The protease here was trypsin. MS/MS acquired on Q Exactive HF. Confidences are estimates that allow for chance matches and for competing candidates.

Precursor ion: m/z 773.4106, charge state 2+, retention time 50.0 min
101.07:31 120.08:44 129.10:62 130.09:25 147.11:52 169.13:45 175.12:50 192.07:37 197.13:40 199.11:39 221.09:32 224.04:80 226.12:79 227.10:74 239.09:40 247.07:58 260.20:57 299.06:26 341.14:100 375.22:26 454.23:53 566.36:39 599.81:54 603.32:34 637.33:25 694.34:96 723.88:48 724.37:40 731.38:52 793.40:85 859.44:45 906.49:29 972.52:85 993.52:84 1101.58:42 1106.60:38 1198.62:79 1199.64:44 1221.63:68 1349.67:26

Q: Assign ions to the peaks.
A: 147.11 -> y(1) | 260.20 -> y(2) | 375.22 -> y(3) | 694.34 -> y(6) | 793.40 -> y(7) | 906.49 -> y(8) | 993.52 -> y(9) | 1106.60 -> y(10) | 1221.63 -> y(11) | 723.88 -> y(13)^2+ | 197.13 -> b(2) | 129.10 -> y(1)-H2O | 130.09 -> y(1)-NH3 | 169.13 -> a(2) | 341.14 -> int PQD | 454.23 -> int PQDL | 101.07 -> imm. Q | 120.08 -> imm. F

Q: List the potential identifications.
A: VPQDLSIVGFDDLK (confidence 0.99)

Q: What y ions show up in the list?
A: y1, y2, y3, y6, y7, y8, y9, y10, y11 and y13.

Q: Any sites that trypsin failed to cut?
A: No, none.